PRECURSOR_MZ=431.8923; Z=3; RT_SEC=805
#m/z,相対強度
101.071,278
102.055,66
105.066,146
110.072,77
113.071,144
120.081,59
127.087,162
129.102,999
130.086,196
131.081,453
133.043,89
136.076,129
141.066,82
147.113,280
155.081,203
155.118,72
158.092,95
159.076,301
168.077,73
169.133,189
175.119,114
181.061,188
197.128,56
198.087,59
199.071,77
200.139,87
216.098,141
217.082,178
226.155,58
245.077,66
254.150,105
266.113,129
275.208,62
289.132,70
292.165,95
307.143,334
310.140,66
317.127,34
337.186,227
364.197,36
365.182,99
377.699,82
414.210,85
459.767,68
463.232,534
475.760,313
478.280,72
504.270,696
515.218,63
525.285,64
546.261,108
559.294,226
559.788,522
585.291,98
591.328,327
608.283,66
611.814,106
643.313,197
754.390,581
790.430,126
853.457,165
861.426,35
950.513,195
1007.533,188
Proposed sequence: ASQGPVYKGVC[Carbamidomethyl]K, 99%
Modifications: carbamidomethylation on C11 | Formula: C56H92N16O17S | Mass error: +0.3 ppm | Intensity explained: 71% | Measured neutral mass: 1292.655 Da | Stretches of unproven order: G9-V10
Identified fragments:
147.11	y1 +K
307.14	y2 +C[Carbamidomethyl]
463.23	y4 +GV
591.33	y5 +K
754.39	y6 +Y
377.70	y6²⁺
853.46	y7 +V
950.51	y8 +P
475.76	y8²⁺
1007.53	y9 +G
504.27	y9²⁺
611.81	y11²⁺ +SQ
159.08	b2 +AS
129.10	y1-H2O
130.09	y1-NH3
289.13	y2-H2O
559.79	y10-NH3²⁺
141.07	b2-H2O
131.08	a2
127.09	internal GP-CO
155.08	internal GP
169.13	internal PV-CO
197.13	internal PV
198.09	internal SQ-H2O
216.10	internal SQ
254.15	internal GPV
292.17	internal YK
317.13	internal GVC[Carbamidomethyl]
101.07	imm. Q
133.04	imm. C(cam)
136.08	imm. Y

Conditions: Sampled organism(s): Homo sapiens. The sample: material: right atrium biopsy; clinical group: mitral valve regurgitation; fraction: 5. Digestion was done with trypsin. Precursors were fragmented using HCD; instrument: Q Exactive.